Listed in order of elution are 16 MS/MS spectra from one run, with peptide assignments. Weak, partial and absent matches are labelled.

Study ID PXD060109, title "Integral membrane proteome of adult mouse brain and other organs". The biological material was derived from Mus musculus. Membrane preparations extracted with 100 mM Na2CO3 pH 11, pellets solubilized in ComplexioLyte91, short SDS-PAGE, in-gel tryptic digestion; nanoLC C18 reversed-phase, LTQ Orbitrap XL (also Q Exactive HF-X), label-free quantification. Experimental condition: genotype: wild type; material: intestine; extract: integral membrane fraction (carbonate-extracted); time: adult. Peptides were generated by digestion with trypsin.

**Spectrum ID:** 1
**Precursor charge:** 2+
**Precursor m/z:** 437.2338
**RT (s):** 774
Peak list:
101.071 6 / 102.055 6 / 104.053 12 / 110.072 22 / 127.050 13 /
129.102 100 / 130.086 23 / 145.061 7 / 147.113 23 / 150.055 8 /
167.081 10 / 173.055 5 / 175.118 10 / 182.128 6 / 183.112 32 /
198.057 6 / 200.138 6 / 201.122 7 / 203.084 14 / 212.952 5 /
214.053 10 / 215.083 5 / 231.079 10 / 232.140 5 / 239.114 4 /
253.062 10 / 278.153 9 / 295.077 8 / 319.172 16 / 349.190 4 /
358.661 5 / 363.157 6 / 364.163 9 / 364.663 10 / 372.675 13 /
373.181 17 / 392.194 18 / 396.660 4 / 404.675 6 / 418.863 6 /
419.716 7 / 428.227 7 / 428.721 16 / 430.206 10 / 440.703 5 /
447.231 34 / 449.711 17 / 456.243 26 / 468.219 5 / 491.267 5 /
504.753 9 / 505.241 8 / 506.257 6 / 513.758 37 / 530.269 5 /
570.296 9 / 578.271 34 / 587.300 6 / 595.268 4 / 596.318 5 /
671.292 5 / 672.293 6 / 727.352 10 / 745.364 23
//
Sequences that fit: unknown
Observed mass: 872.453 Da

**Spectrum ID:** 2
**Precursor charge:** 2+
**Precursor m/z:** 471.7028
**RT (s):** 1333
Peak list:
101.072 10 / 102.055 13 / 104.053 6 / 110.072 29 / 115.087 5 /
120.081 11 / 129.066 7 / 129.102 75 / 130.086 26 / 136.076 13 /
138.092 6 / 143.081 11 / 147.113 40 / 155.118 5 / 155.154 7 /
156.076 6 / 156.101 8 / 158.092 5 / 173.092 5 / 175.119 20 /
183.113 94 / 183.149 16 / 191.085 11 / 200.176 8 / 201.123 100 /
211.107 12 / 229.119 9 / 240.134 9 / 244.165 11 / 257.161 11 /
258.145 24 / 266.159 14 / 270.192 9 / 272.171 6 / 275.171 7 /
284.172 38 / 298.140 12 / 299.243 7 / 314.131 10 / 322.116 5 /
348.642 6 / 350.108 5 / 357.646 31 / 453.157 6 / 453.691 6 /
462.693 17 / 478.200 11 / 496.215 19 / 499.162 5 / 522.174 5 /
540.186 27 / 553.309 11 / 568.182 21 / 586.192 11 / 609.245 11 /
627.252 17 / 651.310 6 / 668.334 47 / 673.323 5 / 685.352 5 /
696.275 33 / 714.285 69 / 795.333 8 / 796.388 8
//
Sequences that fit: unidentified
Observed mass: 941.391 Da

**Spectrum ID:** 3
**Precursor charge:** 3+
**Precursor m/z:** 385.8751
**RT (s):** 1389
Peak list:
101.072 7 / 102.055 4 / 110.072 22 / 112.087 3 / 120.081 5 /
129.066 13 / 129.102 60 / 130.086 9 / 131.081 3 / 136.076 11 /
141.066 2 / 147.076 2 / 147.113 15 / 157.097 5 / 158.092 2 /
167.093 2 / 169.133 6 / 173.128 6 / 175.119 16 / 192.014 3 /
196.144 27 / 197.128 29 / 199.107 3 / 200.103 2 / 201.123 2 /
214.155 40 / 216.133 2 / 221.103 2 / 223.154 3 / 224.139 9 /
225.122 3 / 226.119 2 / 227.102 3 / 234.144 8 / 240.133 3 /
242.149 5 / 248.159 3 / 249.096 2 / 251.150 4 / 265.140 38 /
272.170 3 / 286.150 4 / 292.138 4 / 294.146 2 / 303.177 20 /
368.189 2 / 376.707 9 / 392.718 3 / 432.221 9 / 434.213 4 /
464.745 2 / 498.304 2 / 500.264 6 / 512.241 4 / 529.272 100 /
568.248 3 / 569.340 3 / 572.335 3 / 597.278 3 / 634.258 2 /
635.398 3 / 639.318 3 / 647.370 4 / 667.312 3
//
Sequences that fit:
  GVASGHGSAVVSK, probability 85%
  another sequence or form, probability 15%
Molecular formula: C48H82N16O17 | Error: -0.8 ppm | Organism: Mus musculus | Observed mass: 1154.603 Da
Labelled peaks: a2 at 129.102; immonium H at 110.072; y1 at 147.113; y1-NH3 at 130.086; y2 at 234.144; y11^2 at 500.264; b2 at 157.097; y7 at 647.370; y6-H2O at 572.335; y8^2 at 392.718; y10^2 at 464.745; y2-H2O at 216.133

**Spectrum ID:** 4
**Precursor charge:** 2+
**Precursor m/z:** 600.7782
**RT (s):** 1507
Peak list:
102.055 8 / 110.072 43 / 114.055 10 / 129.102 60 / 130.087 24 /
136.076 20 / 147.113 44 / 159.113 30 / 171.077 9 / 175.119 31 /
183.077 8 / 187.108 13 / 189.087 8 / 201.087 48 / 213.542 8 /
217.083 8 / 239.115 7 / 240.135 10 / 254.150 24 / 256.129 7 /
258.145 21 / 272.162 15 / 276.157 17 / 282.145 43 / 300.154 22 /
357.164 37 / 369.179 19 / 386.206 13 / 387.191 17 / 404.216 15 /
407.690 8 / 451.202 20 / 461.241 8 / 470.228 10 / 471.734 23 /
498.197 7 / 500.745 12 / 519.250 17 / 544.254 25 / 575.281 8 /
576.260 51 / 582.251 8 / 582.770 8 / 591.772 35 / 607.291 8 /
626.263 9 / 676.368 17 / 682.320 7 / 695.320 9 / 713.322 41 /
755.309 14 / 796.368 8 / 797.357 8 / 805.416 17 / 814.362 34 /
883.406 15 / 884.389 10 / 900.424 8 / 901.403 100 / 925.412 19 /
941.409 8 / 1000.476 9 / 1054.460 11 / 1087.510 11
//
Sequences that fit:
  TSSSYRQDEK, probability 40%
  TSSSYRDQEK, probability 15%
  another sequence or form, probability 45%
The order of two neighbouring residues is in doubt.
Observed mass: 1199.542 Da
Labelled peaks (best match): y1-H2O at 129.102; y1 at 147.113; precursor-H2O^2 at 591.772; y1-NH3 at 130.087; y2-H2O at 258.145; immonium Y at 136.076; b8 at 925.412; y2 at 276.157; y4 at 519.250; b9 at 1054.460; b2-H2O at 171.077; immonium E at 102.055; b2 at 189.087; b6 at 682.320

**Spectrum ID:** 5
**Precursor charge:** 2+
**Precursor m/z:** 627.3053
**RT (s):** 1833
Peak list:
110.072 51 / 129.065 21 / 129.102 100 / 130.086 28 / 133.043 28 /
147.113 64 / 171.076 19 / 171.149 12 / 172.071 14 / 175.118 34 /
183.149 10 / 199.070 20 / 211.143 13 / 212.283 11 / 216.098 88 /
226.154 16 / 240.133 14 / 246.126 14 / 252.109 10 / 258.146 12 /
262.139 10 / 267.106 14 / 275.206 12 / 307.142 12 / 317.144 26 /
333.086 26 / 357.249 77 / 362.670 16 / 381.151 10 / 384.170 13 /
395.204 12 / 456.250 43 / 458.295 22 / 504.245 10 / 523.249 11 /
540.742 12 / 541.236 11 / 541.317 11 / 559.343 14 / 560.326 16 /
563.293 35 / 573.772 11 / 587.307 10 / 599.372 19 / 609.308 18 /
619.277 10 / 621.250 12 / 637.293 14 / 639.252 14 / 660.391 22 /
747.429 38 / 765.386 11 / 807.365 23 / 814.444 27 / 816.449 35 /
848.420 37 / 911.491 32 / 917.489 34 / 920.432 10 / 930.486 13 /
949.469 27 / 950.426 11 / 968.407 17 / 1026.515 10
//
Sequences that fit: no confident match
Observed mass: 1252.596 Da

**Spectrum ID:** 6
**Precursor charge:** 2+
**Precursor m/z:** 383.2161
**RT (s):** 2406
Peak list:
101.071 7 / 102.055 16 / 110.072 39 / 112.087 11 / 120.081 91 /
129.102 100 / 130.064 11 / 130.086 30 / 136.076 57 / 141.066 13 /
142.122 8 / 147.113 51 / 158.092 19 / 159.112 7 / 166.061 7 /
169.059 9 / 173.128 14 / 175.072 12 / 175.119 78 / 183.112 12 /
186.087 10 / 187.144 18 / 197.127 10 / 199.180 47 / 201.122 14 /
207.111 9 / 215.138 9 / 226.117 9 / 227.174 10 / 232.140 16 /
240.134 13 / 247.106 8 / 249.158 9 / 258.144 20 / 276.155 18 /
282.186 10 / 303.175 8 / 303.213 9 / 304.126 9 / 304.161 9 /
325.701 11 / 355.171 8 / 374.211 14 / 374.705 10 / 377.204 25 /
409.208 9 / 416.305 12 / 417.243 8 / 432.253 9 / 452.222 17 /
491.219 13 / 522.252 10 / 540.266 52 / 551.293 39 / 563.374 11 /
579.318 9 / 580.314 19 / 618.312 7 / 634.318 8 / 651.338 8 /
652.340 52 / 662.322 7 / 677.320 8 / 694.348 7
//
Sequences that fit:
  LSVFSGR, probability 40%
  another sequence or form, probability 60%
Observed mass: 764.418 Da
Labelled peaks: immonium F at 120.081; y1 at 175.119; y6 at 652.340; y1-NH3 at 158.092; y2 at 232.140; a2 at 173.128; precursor-H2O^2 at 374.211; b2 at 201.122; b2-H2O at 183.112; immonium R-NH3 at 112.087; precursor-NH3^2 at 374.705; b3-H2O at 282.186

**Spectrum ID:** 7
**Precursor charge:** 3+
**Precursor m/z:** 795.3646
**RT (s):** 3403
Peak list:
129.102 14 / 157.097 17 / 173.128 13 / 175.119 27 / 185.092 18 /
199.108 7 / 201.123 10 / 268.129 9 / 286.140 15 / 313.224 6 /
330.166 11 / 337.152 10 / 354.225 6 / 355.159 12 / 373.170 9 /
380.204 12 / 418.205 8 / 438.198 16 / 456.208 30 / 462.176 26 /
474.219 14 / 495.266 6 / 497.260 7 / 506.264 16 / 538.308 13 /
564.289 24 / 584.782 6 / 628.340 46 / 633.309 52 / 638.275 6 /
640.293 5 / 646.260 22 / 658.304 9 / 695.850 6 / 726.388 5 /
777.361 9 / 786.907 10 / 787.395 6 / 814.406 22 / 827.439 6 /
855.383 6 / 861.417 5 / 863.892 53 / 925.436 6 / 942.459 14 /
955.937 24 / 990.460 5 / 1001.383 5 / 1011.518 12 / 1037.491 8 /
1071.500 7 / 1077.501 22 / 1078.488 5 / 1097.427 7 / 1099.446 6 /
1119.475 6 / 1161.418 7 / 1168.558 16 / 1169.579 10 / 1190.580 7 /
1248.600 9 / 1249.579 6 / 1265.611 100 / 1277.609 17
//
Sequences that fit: not identified
Observed mass: 2383.072 Da

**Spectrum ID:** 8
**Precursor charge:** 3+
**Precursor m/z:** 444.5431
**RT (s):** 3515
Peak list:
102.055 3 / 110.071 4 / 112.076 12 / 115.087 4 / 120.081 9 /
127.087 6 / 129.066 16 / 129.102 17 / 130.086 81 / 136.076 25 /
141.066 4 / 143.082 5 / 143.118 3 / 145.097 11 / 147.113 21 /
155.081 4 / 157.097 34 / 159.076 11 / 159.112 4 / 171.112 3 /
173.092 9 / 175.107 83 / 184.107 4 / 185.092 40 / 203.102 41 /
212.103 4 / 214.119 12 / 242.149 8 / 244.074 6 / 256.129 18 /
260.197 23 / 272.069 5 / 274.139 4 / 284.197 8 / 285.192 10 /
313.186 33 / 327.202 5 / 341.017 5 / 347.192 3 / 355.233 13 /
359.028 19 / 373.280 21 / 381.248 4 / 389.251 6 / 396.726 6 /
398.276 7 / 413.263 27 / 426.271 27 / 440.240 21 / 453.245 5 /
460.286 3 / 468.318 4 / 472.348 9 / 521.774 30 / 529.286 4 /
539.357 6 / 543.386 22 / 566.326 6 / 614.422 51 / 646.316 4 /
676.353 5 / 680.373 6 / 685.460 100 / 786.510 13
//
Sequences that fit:
  EC(+57.02)YSVFTNRR, probability 85%
  another sequence or form, probability 15%
Molecular formula: C56H86N18O18S | Error: -1.0 ppm | Observed mass: 1330.607 Da
Labelled peaks: y8^2 at 521.774; immonium Y at 136.076; y7^2 at 440.240; immonium F at 120.081; y6^2 at 396.726; y5-NH3 at 676.353; b2-H2O at 272.069; y4-NH3 at 529.286; y5^2 at 347.192; a1 at 102.055
Apparently also in the isolation window: TTAAAVILK (2+, m/z 444.28): y1 at 147.113; b2 at 203.102; y2 at 260.197; b3 at 274.139; y3 at 373.280; y4 at 472.348; y5 at 543.386; y6 at 614.422; y7 at 685.460; y8 at 786.510

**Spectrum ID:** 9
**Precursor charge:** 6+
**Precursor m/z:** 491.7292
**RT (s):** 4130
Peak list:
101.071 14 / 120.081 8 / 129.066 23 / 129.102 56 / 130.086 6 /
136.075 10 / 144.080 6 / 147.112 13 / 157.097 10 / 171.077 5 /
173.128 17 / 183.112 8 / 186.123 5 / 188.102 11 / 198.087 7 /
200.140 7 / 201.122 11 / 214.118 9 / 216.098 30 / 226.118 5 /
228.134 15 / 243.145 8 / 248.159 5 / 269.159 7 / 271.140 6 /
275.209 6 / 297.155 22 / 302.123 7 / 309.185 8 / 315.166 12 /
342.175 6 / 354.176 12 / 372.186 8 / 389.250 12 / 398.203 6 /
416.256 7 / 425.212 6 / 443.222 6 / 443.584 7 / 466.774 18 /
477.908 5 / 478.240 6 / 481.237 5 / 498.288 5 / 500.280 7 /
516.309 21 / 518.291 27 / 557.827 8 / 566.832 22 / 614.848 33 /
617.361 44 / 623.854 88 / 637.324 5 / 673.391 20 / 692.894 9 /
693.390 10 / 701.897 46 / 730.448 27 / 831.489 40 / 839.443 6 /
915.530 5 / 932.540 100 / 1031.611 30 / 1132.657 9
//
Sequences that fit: unassigned
Observed mass: 2944.332 Da
Seems to contain ions of: AGVNTVTTLVENKK (3+, m/z 491.95): b2 at 129.066; y1 at 147.112; b3 at 228.134; y2 at 275.209; b4 at 342.175; y3 at 389.250; b5 at 443.222; y4 at 518.291; y5 at 617.361; y6 at 730.448; y7 at 831.489; y8 at 932.540; y9 at 1031.611; y10 at 1132.657

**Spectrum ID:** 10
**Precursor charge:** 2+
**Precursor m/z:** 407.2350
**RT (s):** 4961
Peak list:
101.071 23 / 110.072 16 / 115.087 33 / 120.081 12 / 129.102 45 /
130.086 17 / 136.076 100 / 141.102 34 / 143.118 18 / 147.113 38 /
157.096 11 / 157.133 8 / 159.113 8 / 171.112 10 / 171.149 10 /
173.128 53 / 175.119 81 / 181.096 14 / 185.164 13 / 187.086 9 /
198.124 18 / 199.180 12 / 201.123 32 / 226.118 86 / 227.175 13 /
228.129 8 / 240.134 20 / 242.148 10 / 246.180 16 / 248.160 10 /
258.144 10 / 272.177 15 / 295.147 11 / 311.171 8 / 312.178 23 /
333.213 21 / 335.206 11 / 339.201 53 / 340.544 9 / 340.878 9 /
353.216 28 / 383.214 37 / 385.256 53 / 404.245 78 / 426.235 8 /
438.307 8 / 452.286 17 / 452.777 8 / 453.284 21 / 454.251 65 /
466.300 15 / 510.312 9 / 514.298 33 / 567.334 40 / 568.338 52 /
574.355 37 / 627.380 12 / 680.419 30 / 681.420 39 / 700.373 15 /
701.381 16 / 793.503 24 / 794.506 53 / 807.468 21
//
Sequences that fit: no peptide assigned
Observed mass: 812.455 Da
Seems to contain ions of: ISPQLLLAAHR (3+, m/z 406.92): y1 at 175.119; b2 at 201.123; y2 at 312.178; y3 at 383.214; b4 at 426.235; y4 at 454.251; y5 at 567.334; y6 at 680.419; y7 at 793.503

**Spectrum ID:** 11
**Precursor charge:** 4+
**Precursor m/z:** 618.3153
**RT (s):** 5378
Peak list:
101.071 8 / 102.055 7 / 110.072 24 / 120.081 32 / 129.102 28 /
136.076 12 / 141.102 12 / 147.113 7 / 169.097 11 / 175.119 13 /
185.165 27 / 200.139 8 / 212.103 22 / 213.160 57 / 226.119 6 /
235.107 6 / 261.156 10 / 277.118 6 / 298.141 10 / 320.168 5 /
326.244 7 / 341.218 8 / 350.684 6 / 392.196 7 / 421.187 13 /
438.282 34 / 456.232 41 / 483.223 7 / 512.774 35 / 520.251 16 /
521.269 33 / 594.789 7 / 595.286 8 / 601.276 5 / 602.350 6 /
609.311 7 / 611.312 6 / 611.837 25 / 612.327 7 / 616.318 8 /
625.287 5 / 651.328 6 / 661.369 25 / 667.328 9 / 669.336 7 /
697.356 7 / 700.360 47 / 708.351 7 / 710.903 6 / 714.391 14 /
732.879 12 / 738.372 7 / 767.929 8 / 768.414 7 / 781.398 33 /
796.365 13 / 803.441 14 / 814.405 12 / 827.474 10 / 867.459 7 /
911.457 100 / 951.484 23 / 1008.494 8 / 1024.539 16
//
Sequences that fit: unassigned
Observed mass: 2469.232 Da

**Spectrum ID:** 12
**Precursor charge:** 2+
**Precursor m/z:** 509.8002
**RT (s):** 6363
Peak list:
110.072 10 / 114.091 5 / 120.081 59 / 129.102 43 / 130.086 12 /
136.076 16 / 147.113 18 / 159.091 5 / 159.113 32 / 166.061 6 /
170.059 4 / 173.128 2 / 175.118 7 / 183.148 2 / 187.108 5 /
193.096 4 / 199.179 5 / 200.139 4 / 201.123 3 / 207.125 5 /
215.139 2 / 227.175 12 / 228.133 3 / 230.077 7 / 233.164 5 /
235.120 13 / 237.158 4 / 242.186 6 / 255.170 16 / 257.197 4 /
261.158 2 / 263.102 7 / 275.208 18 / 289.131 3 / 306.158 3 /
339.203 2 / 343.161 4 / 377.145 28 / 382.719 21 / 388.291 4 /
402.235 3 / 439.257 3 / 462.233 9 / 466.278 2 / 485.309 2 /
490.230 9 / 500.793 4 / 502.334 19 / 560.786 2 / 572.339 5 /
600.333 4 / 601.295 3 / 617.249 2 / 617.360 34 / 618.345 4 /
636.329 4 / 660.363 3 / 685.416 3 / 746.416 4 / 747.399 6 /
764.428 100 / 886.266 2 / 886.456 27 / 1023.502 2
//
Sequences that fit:
  C(+57.02)VQKNIKK at M+1, probability 50%
  LLFKASDPK, probability 5%
  another sequence or form, probability 45%
Another sequence also explains some of the peaks.
Observed mass: 1017.586 Da (M+1 peak)
Labelled peaks (best match): y1-H2O at 129.102; y4 at 502.334; y2 at 275.208; y1 at 147.113; y1-NH3 at 130.086; precursor-NH3^2 at 500.793; y2-H2O at 257.197; y3 at 388.291; y4-NH3 at 485.309

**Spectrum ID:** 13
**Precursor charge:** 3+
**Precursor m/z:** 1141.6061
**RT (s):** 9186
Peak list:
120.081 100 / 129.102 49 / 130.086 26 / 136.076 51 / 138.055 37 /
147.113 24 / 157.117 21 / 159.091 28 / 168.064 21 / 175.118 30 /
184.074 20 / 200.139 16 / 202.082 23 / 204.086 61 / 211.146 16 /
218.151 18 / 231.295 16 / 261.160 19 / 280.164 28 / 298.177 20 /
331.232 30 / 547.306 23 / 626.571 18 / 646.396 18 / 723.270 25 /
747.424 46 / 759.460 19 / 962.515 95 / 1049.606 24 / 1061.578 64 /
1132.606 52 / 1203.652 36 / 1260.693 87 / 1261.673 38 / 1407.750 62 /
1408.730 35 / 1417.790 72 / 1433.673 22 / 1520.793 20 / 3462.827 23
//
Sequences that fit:
  SNFNNYVAAIYKVLGTFLFGAAVSQSLTDLAK, probability 90%
Molecular formula: C159H244N38O46 | Error: +1.2 ppm | Organism: Mus musculus | Observed mass: 3421.796 Da
Labelled peaks: immonium F at 120.081; y9 at 962.515; y13 at 1260.693; y10 at 1061.578; y14 at 1407.750; y11 at 1132.606; immonium Y at 136.076; y1-H2O at 129.102; y7 at 747.424; y12 at 1203.652; y3 at 331.232; y1-NH3 at 130.086; b6-NH3 at 723.270; y1 at 147.113; y5 at 547.306; b2 at 202.082; b2-H2O at 184.074; int FL at 261.160; y2 at 218.151; y2-H2O at 200.139

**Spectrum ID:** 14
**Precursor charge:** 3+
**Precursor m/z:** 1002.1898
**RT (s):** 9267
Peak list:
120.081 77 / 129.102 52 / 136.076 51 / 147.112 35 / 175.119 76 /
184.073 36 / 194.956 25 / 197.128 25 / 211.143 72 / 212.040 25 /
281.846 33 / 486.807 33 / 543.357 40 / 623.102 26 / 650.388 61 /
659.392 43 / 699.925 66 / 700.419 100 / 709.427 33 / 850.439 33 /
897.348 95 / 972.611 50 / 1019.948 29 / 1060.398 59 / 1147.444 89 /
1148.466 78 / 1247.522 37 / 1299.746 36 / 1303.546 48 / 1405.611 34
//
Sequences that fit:
  LPVPIPIELIMTVIATGVSYGC(+57.02)NFEDR, probability 90%
Molecular formula: C136H218N32O40S2 | Error: +0.9 ppm | Organism: Mus musculus | Observed mass: 3003.548 Da
Labelled peaks: y7 at 897.348; y9 at 1147.444; immonium F at 120.081; y1 at 175.119; b2 at 211.143; immonium Y at 136.076; b9 at 972.611; y11 at 1303.546; int PV at 197.128

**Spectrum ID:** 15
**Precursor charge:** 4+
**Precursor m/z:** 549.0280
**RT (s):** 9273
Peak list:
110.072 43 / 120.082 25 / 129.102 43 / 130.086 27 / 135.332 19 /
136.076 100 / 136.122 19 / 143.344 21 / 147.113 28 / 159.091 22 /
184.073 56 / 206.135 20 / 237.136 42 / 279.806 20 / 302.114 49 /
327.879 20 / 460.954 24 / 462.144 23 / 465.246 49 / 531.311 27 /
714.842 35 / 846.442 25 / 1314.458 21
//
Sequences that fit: unidentified
Observed mass: 2192.083 Da

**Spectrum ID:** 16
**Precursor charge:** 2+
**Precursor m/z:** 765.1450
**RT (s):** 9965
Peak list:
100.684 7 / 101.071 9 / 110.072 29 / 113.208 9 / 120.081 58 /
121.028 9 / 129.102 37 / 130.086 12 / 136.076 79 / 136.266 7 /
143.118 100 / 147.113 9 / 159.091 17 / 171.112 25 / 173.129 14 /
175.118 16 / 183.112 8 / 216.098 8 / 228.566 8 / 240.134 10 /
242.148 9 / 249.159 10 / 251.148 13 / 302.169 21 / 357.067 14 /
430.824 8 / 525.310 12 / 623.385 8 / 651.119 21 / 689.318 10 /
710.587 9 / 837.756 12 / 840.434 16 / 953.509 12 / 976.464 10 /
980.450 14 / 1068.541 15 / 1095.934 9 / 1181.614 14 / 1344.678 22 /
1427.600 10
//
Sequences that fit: no peptide assigned
Observed mass: 1528.275 Da